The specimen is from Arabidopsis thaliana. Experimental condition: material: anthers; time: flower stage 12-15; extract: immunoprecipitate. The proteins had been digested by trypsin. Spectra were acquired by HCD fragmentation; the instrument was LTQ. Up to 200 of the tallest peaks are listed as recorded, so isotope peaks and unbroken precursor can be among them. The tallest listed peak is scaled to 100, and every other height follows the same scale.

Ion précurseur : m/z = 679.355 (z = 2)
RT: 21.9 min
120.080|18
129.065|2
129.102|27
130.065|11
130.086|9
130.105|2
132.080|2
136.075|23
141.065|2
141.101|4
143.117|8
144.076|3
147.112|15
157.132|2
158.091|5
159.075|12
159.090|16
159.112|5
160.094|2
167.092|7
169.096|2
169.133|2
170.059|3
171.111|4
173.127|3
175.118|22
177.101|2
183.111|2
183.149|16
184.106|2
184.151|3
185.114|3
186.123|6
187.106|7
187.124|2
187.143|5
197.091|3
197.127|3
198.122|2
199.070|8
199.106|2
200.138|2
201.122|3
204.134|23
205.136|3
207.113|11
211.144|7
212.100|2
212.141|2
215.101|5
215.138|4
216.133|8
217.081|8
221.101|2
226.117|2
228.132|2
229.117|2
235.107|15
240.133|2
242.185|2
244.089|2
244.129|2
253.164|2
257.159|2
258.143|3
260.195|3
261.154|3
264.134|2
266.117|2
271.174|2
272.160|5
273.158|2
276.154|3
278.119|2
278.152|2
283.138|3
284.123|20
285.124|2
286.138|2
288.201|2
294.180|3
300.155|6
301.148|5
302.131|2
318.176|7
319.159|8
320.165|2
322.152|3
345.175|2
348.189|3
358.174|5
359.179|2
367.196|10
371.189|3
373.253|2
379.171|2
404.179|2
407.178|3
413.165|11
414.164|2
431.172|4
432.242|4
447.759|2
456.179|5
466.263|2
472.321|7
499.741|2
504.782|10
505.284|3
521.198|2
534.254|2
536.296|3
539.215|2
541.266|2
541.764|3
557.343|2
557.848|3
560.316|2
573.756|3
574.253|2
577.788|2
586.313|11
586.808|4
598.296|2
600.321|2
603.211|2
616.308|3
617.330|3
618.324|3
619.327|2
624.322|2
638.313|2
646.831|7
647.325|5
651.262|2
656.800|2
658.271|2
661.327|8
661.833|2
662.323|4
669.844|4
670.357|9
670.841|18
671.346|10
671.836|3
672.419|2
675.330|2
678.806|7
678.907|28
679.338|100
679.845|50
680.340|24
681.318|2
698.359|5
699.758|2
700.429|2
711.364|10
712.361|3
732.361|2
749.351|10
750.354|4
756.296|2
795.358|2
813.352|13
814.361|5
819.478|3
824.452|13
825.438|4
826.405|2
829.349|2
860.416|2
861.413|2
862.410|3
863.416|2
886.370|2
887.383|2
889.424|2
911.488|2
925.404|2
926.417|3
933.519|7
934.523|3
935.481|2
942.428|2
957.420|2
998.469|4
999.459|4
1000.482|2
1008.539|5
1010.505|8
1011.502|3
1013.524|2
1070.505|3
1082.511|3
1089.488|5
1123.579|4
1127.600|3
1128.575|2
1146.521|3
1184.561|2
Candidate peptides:
1) YALE(cam)LSSAVYGK (confidence 90%)
Elemental formula: C62H96N14O20
Calculated mass: 1356.6925 Da
Share of listed intensity explained: 21%
Backbone bonds with an ion: 8 of 11
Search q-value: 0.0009
Observed mass: 1356.695 Da
Stretches of unproven order: Y1-A2, S6-A8
Fragment annotation:
y1-18	129.102
y1-17	130.086
y1-18 iso1	130.105
immonium Y	136.075
y1	147.112
y2-18	186.123
y2-17	187.106
y2	204.134
y2 iso1	205.136
a2	207.113
b2	235.107
internal-SAV-18	240.133
internal-SAV	258.143
internal-SSAV	345.175
b3	348.189
y3	367.196
internal-ALE(cam)	371.189
y4	466.263
b4	534.254
p-17^2+	670.841
p-17^2+ iso1	671.346
y7	711.364
y7 iso1	712.361
y8	824.452
y9	1010.505
y9 iso1	1011.502